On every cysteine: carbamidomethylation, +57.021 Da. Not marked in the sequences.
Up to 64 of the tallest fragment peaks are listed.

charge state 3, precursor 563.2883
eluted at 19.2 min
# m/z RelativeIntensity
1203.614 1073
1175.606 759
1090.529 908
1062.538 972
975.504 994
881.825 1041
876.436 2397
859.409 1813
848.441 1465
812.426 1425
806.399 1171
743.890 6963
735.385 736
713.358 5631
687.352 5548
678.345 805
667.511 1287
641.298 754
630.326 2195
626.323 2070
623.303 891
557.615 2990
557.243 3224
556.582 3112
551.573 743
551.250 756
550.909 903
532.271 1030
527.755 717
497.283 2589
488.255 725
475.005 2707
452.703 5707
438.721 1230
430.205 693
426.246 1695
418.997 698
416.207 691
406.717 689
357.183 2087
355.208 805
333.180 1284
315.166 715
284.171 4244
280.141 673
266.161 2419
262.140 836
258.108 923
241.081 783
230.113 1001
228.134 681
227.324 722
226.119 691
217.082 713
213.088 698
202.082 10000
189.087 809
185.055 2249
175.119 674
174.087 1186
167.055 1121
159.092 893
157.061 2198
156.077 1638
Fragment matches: b2 202.082; y14++ 743.890; y7 713.358; y13++ 687.352; y2 284.171; precursor-NH3+++ 557.615; y5 497.283; y2-H2O 266.161; b8 876.436; b2-NH3 185.055; y12++ 630.326; y7++ 357.183; y6 626.323; b8-NH3 859.409; y4 426.246; a8 848.441; y8 812.426; b8++ 438.721; a2 174.087; b9 975.504; b10 1062.538; b12-NH3++ 623.303; internal SE-CO 189.087; y13-H2O++ 678.345; y3 355.208; y14-NH3++ 735.385; b9++ 488.255; b3 315.166; internal SE 217.082; b8-NH3++ 430.205; y8++ 406.717; internal NL 228.134; internal AAH 280.141
Proposed peptide: SNLNGRYAVSEAAAHK (99%)
Modified residues: none
Formula: C71H114N24O24
Intensity explained: 64%
Backbone bonds with an ion: 10 of 15
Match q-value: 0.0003
Neutral mass: 1686.843 Da

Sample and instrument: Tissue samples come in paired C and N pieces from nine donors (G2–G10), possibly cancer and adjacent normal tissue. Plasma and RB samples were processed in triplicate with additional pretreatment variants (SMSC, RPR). The sample: material: plasma. Peptides were generated by digestion with trypsin. Peptide fragmentation: HCD.